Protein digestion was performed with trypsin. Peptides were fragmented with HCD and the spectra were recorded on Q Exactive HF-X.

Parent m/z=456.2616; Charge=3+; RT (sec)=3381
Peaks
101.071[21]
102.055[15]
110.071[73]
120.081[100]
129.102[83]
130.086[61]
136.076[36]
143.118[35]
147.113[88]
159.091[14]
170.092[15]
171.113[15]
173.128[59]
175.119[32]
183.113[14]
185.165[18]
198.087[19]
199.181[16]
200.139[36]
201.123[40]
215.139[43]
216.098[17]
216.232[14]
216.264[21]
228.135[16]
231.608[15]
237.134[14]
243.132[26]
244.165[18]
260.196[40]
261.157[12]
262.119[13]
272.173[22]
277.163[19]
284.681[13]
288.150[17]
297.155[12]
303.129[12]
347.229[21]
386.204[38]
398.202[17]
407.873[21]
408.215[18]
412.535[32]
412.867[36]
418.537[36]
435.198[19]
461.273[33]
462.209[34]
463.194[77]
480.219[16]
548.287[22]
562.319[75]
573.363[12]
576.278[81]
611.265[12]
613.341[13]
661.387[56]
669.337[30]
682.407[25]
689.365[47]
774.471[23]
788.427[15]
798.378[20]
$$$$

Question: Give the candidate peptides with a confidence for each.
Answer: QDVHLLVTNSLK [0.99]

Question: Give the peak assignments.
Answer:
101.071: a1
110.071: imm(H)
129.102: y1-H2O
130.086: y1-NH3
147.113: y1
173.128: internal VT-CO
183.113: internal VT-H2O
201.123: internal VT
216.098: a2
231.608: b4-H2O^2+
237.134: internal VH
260.196: y2
288.150: b5-H2O^2+
297.155: b5^2+
303.129: internal TNS
347.229: y3
461.273: y4
462.209: b4-H2O
463.194: b4-NH3
480.219: b4
562.319: y5
576.278: b5-NH3
661.387: y6
689.365: b6-NH3
774.471: y7
788.427: b7-NH3

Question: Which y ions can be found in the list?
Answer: y1, y2, y3, y4, y5, y6 and y7.

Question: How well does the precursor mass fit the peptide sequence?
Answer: The computed m/z is 456.2611; the error is therefore +1.0 ppm.